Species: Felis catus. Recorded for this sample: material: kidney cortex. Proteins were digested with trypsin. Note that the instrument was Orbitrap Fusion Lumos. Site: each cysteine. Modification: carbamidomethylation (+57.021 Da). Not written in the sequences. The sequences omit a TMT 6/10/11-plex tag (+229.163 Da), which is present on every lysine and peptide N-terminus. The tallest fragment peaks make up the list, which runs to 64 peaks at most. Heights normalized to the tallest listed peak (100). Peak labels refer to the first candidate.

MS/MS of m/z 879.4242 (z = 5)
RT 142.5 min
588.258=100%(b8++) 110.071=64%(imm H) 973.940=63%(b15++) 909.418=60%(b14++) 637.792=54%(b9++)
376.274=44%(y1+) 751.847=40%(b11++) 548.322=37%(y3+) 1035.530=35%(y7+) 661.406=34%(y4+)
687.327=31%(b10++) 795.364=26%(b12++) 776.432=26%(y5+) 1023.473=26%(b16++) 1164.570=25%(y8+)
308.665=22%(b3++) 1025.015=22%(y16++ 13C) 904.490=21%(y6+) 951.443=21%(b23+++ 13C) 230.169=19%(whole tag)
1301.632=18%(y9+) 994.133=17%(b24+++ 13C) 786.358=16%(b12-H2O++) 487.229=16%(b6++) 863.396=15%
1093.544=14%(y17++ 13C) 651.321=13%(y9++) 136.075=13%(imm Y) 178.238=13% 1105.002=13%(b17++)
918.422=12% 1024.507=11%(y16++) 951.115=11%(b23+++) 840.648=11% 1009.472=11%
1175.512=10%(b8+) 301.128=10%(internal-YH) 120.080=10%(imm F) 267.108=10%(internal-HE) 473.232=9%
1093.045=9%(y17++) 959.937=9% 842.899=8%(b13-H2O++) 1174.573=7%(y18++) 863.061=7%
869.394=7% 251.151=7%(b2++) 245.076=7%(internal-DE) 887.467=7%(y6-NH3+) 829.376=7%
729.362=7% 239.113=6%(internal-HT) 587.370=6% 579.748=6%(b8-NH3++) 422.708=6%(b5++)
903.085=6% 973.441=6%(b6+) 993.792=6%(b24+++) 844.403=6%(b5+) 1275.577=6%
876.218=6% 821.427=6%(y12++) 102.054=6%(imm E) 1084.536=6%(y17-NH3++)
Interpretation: RDDNNESDVVESLDEVYHTGTFVQIHEMQDLGDK
Estimated confidence: very strong
Molecular formula: C181[13C]8H292N48[15N]2O68S
Theoretical neutral mass: 4392.0858 Da
Bond coverage: 25 of 33
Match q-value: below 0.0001
Precursor neutral mass: 4392.085 Da